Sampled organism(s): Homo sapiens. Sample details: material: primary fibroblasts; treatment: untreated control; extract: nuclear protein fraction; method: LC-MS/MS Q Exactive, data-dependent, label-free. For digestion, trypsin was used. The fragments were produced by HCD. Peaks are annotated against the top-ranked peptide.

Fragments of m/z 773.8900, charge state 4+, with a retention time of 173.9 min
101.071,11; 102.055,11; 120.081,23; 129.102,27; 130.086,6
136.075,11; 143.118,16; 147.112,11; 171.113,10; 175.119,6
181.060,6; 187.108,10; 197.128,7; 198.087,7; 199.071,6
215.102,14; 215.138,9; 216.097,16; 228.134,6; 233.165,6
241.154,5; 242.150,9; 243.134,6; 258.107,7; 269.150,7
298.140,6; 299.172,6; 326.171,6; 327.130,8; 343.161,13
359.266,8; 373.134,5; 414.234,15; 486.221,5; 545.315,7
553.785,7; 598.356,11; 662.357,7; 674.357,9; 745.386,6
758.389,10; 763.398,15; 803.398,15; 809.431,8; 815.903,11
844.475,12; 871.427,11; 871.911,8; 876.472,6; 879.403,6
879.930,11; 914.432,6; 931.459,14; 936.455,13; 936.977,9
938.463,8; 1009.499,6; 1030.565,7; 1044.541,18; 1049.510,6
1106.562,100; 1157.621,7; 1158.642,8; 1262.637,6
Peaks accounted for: 147.112 is y1 | 545.315 is y4 | 674.357 is y5 | 803.398 is y6 | 931.459 is y7 | 1044.541 is y8 | 1157.621 is y9 | 758.389 is y12²⁺ | 815.903 is y13²⁺ | 879.930 is y14²⁺ | 215.138 is b2 | 763.398 is b7 | 876.472 is b8 | 129.102 is y1-H2O | 130.086 is y1-NH3 | 914.432 is y7-NH3 | 871.427 is y14-NH3²⁺ | 197.128 is b2-H2O | 745.386 is b7-H2O | 373.134 is int(EEN) | 486.221 is int(Q[+0.9840]LQD) | 101.071 is imm Q | 102.055 is imm E | 120.081 is imm F
ID: LTKDFSALESQ[+0.9840]LQDTQELLQEENRQK, low; else LTKDFSALESQLQ[+0.9840]DTQELLQEENRQK, very low; else LTKDFSALESQLQDTQELLQEENRQK isolated at M+1, very low
Protein match: Myosin-9 (MYH9, P35579)
Residues: 1299-1324
Taxon: Homo sapiens
Observed mass: 3091.531 Da